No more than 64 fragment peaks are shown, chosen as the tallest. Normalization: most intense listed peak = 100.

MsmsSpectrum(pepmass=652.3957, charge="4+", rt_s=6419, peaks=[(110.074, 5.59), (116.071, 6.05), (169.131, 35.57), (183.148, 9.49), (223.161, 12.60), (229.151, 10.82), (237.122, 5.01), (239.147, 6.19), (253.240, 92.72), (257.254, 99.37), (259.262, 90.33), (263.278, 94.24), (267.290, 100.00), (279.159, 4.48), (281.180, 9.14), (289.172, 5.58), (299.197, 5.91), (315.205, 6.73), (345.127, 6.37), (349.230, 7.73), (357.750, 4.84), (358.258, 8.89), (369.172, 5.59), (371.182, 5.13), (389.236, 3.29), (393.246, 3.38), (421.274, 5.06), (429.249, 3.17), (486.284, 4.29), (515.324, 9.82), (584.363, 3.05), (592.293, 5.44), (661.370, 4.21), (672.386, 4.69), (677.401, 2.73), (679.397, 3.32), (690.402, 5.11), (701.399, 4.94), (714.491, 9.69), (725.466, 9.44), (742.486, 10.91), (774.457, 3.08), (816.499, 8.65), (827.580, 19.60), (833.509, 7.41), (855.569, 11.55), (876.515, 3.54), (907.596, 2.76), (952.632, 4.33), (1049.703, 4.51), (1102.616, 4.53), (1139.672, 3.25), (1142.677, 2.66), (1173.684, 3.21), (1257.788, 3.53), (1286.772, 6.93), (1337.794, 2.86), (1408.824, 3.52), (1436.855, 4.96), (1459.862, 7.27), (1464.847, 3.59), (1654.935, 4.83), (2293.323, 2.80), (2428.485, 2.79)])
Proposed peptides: {"[+304.2071]-RAPLLPPVGDGSPVLPEK[+304.2071]R": 0.90}
Elemental formula: C106[13C]14H202N28[15N]4O31 | Theoretical neutral mass: 2605.5565 Da | Mass error: -1.1 ppm | Matched intensity: 15% | Cleavages seen: 9 of 18 | Measured neutral mass: 2605.554 Da | Residues the ladder does not order: R1-P3, P7-G9, G11-S12, V14-L15, P16-R19
Assignments:
315.205  b_3++
349.230  y_6+++
515.324  b_2-NH3
701.399  y_10++
714.491  a_4
725.466  b_4-NH3
742.486  b_4
816.499  y_4-NH3
827.580  a_5
833.509  y_4
855.569  b_5
952.632  b_6
1286.772  y_9
1436.855  a_12
1464.847  b_12
1654.935  y_13

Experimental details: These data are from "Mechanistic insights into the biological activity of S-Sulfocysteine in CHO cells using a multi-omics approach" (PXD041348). The sample was sourced from Cricetulus griseus. The sample: run type: fraction series; strain: CHO-K1 GS; material: cells; extract: tryptic peptides, high pH reversed-phase fraction; fraction: fraction 4. The protein sample was treated with trypsin for digestion. Instrument: timsTOF Pro.